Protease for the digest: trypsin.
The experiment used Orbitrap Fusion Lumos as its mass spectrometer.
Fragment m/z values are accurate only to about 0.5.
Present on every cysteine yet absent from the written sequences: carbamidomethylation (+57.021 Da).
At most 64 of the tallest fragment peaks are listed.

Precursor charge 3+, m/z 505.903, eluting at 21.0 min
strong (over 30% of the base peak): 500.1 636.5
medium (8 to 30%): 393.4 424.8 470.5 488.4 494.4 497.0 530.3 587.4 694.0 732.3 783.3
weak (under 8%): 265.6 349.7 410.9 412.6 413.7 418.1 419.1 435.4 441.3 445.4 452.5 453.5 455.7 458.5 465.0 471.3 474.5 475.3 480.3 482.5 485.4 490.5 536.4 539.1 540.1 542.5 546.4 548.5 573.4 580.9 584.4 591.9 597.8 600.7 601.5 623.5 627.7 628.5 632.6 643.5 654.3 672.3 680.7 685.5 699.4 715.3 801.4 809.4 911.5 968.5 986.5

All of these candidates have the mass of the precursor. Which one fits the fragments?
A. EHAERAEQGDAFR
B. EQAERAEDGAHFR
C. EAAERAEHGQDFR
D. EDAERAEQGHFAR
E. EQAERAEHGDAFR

Candidate D. Matched b and y ion counts: 5 for A, 9 for B, 5 for C, 16 for D and 5 for E.

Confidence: 99%
Annotated peaks: 393.4 (y3) | 530.3 (y4) | 587.4 (y5) | 715.3 (y6) | 458.5 (y8++) | 536.4 (y9++) | 636.5 (y11++) | 424.8 (y11+++) | 694.0 (y12++) | 672.3 (b6) | 801.4 (b7) | 986.5 (b9) | 783.3 (b7-H2O) | 500.1 (prec-H2O+++)